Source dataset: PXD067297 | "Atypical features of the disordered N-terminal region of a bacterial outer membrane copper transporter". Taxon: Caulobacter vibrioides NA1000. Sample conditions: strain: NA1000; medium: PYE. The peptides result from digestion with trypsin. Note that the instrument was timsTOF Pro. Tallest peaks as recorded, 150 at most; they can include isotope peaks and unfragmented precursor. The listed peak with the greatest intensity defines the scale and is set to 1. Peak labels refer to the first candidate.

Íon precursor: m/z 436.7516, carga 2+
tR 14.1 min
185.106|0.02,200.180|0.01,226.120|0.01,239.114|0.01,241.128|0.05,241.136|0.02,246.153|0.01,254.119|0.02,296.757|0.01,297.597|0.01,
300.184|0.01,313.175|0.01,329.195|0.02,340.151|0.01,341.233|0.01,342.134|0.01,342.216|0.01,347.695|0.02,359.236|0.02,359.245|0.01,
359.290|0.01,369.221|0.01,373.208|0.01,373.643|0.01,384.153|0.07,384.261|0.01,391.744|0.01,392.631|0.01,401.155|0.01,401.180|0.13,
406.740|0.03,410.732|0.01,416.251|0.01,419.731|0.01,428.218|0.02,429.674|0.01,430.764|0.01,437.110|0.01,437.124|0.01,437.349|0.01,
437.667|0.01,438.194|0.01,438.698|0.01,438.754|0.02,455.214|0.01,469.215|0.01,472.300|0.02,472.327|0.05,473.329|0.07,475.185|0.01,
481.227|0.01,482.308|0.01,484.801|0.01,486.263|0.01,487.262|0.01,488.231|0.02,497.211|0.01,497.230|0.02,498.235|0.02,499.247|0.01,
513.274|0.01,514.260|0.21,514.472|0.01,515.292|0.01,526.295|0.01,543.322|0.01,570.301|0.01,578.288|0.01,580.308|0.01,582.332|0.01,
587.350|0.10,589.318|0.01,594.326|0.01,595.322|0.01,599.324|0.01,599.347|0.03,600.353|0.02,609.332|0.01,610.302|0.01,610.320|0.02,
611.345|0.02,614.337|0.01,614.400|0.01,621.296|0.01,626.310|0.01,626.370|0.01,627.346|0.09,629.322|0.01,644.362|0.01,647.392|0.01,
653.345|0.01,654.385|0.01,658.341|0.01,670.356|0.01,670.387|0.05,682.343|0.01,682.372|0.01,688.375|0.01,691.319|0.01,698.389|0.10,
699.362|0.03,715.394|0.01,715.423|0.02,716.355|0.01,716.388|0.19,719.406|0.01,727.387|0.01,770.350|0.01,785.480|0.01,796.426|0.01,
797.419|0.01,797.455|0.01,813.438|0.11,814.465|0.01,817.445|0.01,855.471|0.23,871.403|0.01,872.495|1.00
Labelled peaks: y2 +AR at 246.15, y3 +I at 359.24, y4 +L at 472.33, y5 +D at 587.35, y6 +E at 716.39, b3 +RED at 401.18, b4 +L at 514.26, b5 +I at 627.35, b6 +A at 698.39, y3-NH3 at 342.22, y6-NH3 at 699.36, b3-NH3 at 384.15, b4-NH3 at 497.23, b5-H2O at 609.33, b5-NH3 at 610.32, a4 at 486.26, a5 at 599.35, a6 at 670.39, precursor at 872.50, a4+i at 487.26, a5+i at 600.35
Plausible peptides: {"REDLIAR": "99%"}
Modifications: none; Calculated monoisotopic mass: 871.4876 Da; Precursor error: +1.2 ppm; Explained intensity: 61%; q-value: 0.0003; Protein: N-acyl-L-amino acid amidohydrolase (CCNA_02540, A0A0H3C9C6); Location: 305-311; Taxon: Caulobacter vibrioides; Order not fixed by the main ion series: none